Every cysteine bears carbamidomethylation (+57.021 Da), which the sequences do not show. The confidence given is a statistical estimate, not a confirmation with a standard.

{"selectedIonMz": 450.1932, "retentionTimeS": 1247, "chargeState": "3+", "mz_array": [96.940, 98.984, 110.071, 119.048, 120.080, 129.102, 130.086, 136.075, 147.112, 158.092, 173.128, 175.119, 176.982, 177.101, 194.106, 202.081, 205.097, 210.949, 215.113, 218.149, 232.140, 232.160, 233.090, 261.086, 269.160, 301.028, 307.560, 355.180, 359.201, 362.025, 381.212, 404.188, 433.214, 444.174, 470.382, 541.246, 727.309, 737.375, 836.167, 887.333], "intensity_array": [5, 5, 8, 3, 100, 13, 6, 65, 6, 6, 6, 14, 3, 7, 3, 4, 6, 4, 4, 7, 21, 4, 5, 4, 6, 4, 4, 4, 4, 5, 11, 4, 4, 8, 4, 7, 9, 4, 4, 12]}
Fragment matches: 120.080 [F immonium], 232.140 [y2], 175.119 [y1], 887.333 [y8], 727.309 [y7], 110.071 [H immonium], 444.174 [y8 2+], 541.246 [y5], 177.101 [a2], 205.097 [b2], 158.092 [y1-NH3], 404.188 [y4], 202.081 [internal GGS], 215.113 [y2-NH3]
Best candidate: FGGSICGEHGDGR
Probability correct: 0.99
Modifications: only the fixed ones
Formula: C54H81N19O20S
Theoretical neutral mass: 1347.5626 Da
Precursor mass error: -3.6 ppm
Bond coverage: 7 of 12
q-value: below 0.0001
Protein match: D-lactate dehydrogenase (cytochrome) (NITMOv2_1866, A0A0K2GBE0)
Residues: 489-501
Protein's organism: Nitrospira moscoviensis
Precursor neutral mass: 1347.558 Da
Residues whose order the peaks leave open: F1-G2, G3-I5, G7-E8, G10-D11

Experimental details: Biological source: Nitrospira moscoviensis. Experimental condition: run type: fraction series; strain: M-1; genome: NZ_CP011801.1; material: cells; medium: NOB mineral salts medium with nitrite; setting: membrane bioreactor, steady state; extract: soluble protein fraction, high pH reversed-phase fractionated; fraction: high pH fraction 8. Proteolysis: trypsin. Acquired on Q Exactive.